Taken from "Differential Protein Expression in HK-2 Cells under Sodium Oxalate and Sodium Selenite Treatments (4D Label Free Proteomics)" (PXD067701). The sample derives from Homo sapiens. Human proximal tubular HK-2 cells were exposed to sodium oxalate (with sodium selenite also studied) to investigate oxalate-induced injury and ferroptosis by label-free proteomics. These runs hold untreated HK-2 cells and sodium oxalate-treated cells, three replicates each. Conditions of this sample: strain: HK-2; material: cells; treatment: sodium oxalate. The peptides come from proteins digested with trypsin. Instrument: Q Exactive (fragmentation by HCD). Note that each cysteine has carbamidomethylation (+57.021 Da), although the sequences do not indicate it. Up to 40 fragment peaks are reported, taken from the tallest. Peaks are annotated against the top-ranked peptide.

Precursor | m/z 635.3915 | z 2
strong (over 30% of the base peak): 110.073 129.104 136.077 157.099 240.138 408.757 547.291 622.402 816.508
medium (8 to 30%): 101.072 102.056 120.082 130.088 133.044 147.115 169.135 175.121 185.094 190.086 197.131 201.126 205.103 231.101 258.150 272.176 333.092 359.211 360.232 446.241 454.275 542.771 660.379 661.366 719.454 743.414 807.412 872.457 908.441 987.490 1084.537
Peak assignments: y1 = 147.115 | y6 = 622.402 | y7 = 719.454 | y7++ = 360.232 | y8 = 816.508 | y8++ = 408.757 | b2 = 258.150 | b4 = 454.275 | y1-H2O = 129.104 | y1-NH3 = 130.088 | y2-NH3 = 201.126 | b2-H2O = 240.138 | a1 = 102.056
What it could be: {"EKPVPPPPPIAK": 0.90}
Mods: none | Elemental formula: C61H100N14O15 | Theoretical neutral mass: 1268.7493 Da | Mass error: +15.1 ppm | Explained intensity: 48% | Bonds covered: 5 of 11 | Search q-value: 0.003 | Organism: Homo sapiens | Neutral mass: 1268.768 Da | Peptide ends: one end was not made by the enzyme